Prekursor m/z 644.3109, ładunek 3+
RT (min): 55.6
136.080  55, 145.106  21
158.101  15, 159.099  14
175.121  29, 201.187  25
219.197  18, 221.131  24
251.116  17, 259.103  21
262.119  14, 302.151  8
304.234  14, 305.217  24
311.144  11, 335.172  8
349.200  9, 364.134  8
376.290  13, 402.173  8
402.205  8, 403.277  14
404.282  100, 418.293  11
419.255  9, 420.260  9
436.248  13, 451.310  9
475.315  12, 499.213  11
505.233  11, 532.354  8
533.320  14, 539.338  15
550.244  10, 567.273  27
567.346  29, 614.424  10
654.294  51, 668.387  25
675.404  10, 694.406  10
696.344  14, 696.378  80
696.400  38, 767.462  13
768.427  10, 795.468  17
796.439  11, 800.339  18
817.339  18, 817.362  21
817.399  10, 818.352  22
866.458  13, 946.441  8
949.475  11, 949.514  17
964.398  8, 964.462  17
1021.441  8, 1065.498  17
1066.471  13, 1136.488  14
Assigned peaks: 175.121 = y1+ +R; 567.273 = y4+ +MFN; 654.294 = y5+ +S; 817.362 = y6+ +Y; 1065.498 = y8+ +TF; 404.282 = b1+ +[iTRAQ8plex]-V; 567.346 = b2+ +Y; 696.378 = b3+ +E; 795.468 = b4+ +V; 550.244 = y4-NH3+; 800.339 = y6-NH3+; 946.441 = y7-H2O+; 949.514 = b6-H2O+; 376.290 = a1+; 668.387 = a3+; 767.462 = a4+
ID: [iTRAQ8plex]-VYEVATFYSMFNR
Confidence: 99%
Alternative assignments: none in contention
Mods: an iTRAQ 8-plex tag on the N-terminus; Molecular formula: C83[13C]7H131N20[15N]O24S; Calculated mass: 1929.9602 Da; Precursor mass error: -25.5 ppm; Observed mass: 1929.911 Da

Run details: The sample was taken from Arachis hypogaea. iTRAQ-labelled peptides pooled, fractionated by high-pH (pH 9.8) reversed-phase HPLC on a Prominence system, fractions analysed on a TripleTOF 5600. Recorded for this sample: run type: fraction series; material: shell; extract: high-pH reversed-phase peptide fraction; itraq channels: mixed treatment conditions. Protein digestion was performed with trypsin. Instrument = TripleTOF 5600.